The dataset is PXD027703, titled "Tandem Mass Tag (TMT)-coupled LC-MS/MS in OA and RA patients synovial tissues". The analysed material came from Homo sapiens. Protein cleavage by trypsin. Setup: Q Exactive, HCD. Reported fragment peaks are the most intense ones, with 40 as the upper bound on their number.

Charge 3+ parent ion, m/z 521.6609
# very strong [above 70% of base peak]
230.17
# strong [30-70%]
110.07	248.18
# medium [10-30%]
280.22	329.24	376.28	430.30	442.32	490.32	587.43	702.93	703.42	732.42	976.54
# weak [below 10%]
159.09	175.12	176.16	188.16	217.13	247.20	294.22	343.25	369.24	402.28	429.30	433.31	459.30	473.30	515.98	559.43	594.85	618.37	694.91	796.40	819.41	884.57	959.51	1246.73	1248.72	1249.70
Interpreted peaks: tag ion (230.17); b1++ (294.22); y1+ (376.28); b4++ (473.30); y2+ (490.32); prec-NH3+++ (515.98); a1+ (559.43); b1+ (587.43); y3+ (618.37); y4+ (732.42); y6-NH3+ (959.51); y6+ (976.54)
Peptide: (+229.16)-K(+229.16)PFNQNK(+229.16) [0.99]
Modifications: a TMT 6/10/11-plex tag on the N-terminus, a TMT 6/10/11-plex tag on K1 and a TMT 6/10/11-plex tag on K7
Formula: C63[13C]12H122N15[15N]3O17
Calculated mass: 1561.9549 Da
Precursor error: +3.8 ppm
Taxon: Homo sapiens
Order not fixed by the main ion series: P2-F3